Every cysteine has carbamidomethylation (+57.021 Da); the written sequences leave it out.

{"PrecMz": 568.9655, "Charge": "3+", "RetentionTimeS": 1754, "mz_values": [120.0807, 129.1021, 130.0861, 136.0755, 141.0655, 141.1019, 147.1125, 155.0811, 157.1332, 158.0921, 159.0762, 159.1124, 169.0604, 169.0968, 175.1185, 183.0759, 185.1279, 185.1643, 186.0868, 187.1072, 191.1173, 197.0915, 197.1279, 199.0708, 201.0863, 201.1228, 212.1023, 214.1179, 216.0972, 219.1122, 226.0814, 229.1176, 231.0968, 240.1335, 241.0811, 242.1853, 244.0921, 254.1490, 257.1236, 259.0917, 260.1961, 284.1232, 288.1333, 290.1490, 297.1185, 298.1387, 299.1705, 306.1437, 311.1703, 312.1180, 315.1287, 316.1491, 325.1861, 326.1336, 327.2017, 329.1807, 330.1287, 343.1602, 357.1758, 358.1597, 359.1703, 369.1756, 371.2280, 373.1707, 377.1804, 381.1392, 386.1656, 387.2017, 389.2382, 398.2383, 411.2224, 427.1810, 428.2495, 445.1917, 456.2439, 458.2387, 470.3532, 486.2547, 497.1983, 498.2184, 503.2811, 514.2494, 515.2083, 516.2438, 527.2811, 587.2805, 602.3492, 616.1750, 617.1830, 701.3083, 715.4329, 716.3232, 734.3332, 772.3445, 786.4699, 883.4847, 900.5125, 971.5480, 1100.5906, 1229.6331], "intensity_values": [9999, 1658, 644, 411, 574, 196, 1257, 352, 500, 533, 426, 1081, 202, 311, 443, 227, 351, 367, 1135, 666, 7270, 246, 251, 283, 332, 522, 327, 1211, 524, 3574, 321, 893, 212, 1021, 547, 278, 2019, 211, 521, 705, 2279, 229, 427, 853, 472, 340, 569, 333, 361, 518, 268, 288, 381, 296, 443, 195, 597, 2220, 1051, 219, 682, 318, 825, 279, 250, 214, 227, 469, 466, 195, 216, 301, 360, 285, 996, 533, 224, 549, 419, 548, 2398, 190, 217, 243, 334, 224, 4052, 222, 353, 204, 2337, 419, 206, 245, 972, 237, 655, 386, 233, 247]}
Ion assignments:
m/z 120.0807: imm(F)
m/z 129.1021: y1-H2O
m/z 130.0861: y1-NH3
m/z 141.0655: int(AS-H2O)
m/z 147.1125: y1
m/z 157.1332: int(AL-CO)
m/z 158.0921: int(AN-CO)
m/z 159.0762: int(AS)
m/z 159.1124: int(SV-CO)
m/z 169.0968: int(SV-H2O)
m/z 183.0759: int(EA-H2O)
m/z 185.1279: int(AL)
m/z 186.0868: int(AN)
m/z 187.1072: int(SV)
m/z 191.1173: a2
m/z 201.0863: int(EA)
m/z 201.1228: int(VE-CO)
m/z 214.1179: int(VN)
m/z 216.0972: int(NE-CO)
m/z 219.1122: b2
m/z 226.0814: int(NE-H2O)
m/z 229.1176: int(VE)
m/z 231.0968: int(EE-CO)
m/z 241.0811: int(EE-H2O)
m/z 242.1853: y2-H2O
m/z 244.0921: int(NE)
m/z 257.1236: int(ANA)
m/z 259.0917: int(EE)
m/z 260.1961: y2
m/z 288.1333: int(FAS-H2O)
m/z 290.1490: b3
m/z 297.1185: int(EAN-H2O)
m/z 298.1387: int(SVE-H2O)
m/z 299.1705: int(NAL)
m/z 306.1437: int(FAS)
m/z 312.1180: int(EEA-H2O)
m/z 315.1287: int(EAN)
m/z 316.1491: int(SVE)
m/z 327.2017: int(LVN)
m/z 330.1287: int(EEA)
m/z 343.1602: int(VNE)
m/z 357.1758: int(NEI)
m/z 358.1597: int(VEE)
m/z 359.1703: b4-H2O
m/z 371.2280: y3-H2O
m/z 377.1804: b4
m/z 386.1656: int(EANA)
m/z 389.2382: y3
m/z 398.2383: int(NALV)
m/z 445.1917: int(SVEE)
m/z 456.2439: int(LVNE)
m/z 458.2387: b5-H2O
m/z 486.2547: y4-NH3
m/z 503.2811: y4
m/z 587.2805: b6-H2O
m/z 602.3492: y5
m/z 715.4329: y6
m/z 716.3232: b7-H2O
m/z 734.3332: b7
m/z 786.4699: y7
m/z 883.4847: y8-NH3
m/z 900.5125: y8
m/z 971.5480: y9
m/z 1100.5906: y10
m/z 1229.6331: y11
Match: AFASVEEANALVNEIK (confidence 0.99)
Mods: none
Chemical formula: C75H121N19O26
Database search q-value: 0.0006
Protein match: Uncharacterized protein (KsCSTR_14590, Q1Q1C8)
Position in protein: 62-77
Species: Kuenenia stuttgartiensis
Neutral mass: 1703.875 Da
Order taken from the database: A1-F2

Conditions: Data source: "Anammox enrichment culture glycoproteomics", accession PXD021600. Species listed for the study: Candidatus Kuenenia stuttgartensis and Candidatus Brocadia sapporoensis. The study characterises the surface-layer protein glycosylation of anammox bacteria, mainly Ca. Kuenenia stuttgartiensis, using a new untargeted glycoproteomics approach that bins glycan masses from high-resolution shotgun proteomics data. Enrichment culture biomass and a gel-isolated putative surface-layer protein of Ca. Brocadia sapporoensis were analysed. Experimental condition: material: enrichment culture biomass. The sample was digested using trypsin. Instrument and fragmentation method: Q Exactive, HCD.